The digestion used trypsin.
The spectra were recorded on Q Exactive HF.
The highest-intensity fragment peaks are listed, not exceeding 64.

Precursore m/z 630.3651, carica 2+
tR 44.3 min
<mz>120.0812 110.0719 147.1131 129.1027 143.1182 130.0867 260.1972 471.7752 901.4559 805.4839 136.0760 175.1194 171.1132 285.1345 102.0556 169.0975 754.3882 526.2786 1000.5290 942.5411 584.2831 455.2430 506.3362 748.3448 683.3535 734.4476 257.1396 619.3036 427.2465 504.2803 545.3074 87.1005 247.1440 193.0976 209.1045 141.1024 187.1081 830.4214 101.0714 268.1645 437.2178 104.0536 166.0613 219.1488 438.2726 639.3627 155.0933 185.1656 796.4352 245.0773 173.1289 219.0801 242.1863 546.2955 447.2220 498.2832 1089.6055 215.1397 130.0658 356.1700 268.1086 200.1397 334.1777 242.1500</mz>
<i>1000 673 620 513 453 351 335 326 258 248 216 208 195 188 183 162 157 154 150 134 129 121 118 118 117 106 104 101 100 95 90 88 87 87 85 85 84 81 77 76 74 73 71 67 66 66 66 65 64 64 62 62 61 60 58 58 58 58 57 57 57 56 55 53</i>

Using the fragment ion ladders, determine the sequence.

The neutral mass calculated from the precursor m/z 630.3651 and charge 2+ is 1258.716 Da.

y fragments, read from the C-terminus, starting with one water and one proton (19.018):
y1 147.1131: +128.0953 = K
y2 260.1972: +113.0841 = L/I
y4 506.3362: +246.1390 = tentatively F + V, order unknown
y6 734.4476: +228.1114 = tentatively D + L/I, or E + V, or M + P, order unknown
y7 805.4839: +71.0363 = A
y8 942.5411: +137.0572 = H
y9 1089.6055: +147.0644 = F
From the last y ion up to MH+: 170.12 = tentatively A + V, or G + L/I, order unknown

b ladder, read from the N-terminal end, beginning with a proton (1.007):
b2 171.1132: +170.1059 = tentatively A + V, or G + L/I, order unknown
b4 455.2430: +284.1298 = tentatively F + H, order unknown
b5 526.2786: +71.0356 = A
b6 639.3627: +113.0841 = L/I
b7 754.3882: +115.0255 = D
b8 901.4559: +147.0677 = F
b9 1000.5290: +99.0731 = V
Remaining mass between the last b ion and MH+ - H2O: 241.18 = tentatively K + L/I, order unknown

Putting the steps together: [170.1059 Da]FHALDFVLK. This is not a full sequence. Leu and Ile weigh the same, so both are written L.

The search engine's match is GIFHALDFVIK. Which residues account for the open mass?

GI weighs 170.106, for the gap of 170.1059.
Total: 1258.707 Da calculated, 1258.716 Da from the precursor.

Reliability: near certain, 99%
Labelled peaks: 147.1131 [y(1)]; 260.1972 [y(2)]; 506.3362 [y(4)]; 734.4476 [y(6)]; 805.4839 [y(7)]; 942.5411 [y(8)]; 471.7752 [y(8) 2+]; 1089.6055 [y(9)]; 545.3074 [y(9) 2+]; 171.1132 [b(2)]; 455.2430 [b(4)]; 526.2786 [b(5)]; 639.3627 [b(6)]; 754.3882 [b(7)]; 901.4559 [b(8)]; 1000.5290 [b(9)]; 129.1027 [y(1)-H2O]; 130.0867 [y(1)-NH3]; 242.1863 [y(2)-H2O]; 143.1182 [a(2)]; 427.2465 [a(4)]; 498.2832 [a(5)]; 209.1045 [int. HA]; 219.1488 [int. FV-CO]; 247.1440 [int. FV]; 257.1396 [int. FH-CO]; 285.1345 [int. FH]; 356.1700 [int. FHA]; 437.2178 [int. HALD]; 447.2220 [int. ALDF]; 110.0719 [imm H]; 120.0812 [imm F]